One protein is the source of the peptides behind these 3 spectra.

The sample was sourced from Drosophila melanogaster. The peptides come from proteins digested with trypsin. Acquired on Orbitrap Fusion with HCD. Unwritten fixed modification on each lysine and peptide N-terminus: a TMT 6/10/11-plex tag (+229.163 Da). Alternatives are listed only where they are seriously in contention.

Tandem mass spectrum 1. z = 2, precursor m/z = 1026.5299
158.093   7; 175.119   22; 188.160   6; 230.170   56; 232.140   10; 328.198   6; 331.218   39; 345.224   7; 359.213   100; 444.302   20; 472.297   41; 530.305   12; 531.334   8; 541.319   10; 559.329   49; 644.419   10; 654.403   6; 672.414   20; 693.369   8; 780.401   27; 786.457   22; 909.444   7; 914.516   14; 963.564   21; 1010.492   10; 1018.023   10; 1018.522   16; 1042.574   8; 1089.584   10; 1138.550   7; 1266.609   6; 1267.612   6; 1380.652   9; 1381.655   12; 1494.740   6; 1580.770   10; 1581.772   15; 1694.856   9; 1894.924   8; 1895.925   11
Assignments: y1 175.119; y2 232.140; y3 345.224; y5 530.305; y6 693.369; y7 780.401; y8 909.444; y9 1010.492; y10 1138.550; y11 1266.609; y12 1380.652; y14 1580.770; b1 359.213; b2 472.297; b3 559.329; b4 672.414; b5 786.457; b6 914.516; b7 1042.574; y1-NH3 158.093; y3-NH3 328.198; b3-H2O 541.319; b4-H2O 654.403; a1 331.218; a2 444.302; a3 531.334; a4 644.419; p-NH3²⁺ 1018.023; whole tag 230.170; p-NH3²⁺ 13C 1018.522; y11 13C 1267.612; y12 13C 1381.655; y14 13C 1581.772
Matches:
1. EISLNQQTESYGQIGR (prob. 99%)

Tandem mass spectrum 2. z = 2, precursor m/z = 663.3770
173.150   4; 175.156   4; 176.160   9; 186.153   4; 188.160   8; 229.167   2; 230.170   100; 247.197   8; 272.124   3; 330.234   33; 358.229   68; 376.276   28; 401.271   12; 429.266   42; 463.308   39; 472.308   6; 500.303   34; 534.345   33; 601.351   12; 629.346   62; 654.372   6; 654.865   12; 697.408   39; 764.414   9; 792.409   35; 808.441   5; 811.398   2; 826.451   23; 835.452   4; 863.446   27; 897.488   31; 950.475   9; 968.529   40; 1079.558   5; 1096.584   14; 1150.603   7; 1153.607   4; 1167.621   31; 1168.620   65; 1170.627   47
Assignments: y1 376.276; y2 463.308; y3 534.345; y4 697.408; y5 826.451; y6 897.488; y7 968.529; b1 358.229; b2 429.266; b3 500.303; b4 629.346; b5 792.409; b6 863.446; b7 950.475; y5-H2O 808.441; a1 330.234; a2 401.271; a3 472.308; a4 601.351; a5 764.414; a6 835.452; p-H2O²⁺ 654.372; p-NH3²⁺ 654.865; AAE internal 272.124; whole tag 230.170
Matches:
1. QAAEYASK (prob. 99%)

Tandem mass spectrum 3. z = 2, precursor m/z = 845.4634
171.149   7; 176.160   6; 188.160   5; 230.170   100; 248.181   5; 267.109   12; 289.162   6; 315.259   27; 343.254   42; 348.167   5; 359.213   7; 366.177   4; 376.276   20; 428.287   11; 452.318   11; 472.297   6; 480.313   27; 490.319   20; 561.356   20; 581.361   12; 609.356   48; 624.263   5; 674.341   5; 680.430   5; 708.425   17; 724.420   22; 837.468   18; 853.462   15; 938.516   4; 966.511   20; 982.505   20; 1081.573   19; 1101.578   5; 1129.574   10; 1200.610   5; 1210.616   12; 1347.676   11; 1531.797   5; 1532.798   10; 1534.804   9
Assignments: y1 376.276; y2 490.319; y3 561.356; y4 724.420; y5 853.462; y6 982.505; y7 1081.573; y8 1210.616; y9 1347.676; y9²⁺ 674.341; b1 343.254; b2 480.313; b3 609.356; b4 708.425; b5 837.468; b6 966.511; b7 1129.574; b8 1200.610; a1 315.259; a2 452.318; a3 581.361; a4 680.430; a6 938.516; a7 1101.578; HE internal 267.109; HEV-H2O internal 348.167; HEV internal 366.177; whole tag 230.170
Matches:
1. LHEVEEYANK (prob. 99%)

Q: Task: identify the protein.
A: Gamma-soluble NSF attachment protein (gammaSnap1, Q9U6R9).

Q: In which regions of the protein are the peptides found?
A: LHEVEEYANK (94-103), QAAEYASK (155-162), EISLNQQTESYGQIGR (183-198).

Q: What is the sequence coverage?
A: The covered part amounts to 34 of 302 residues (11%).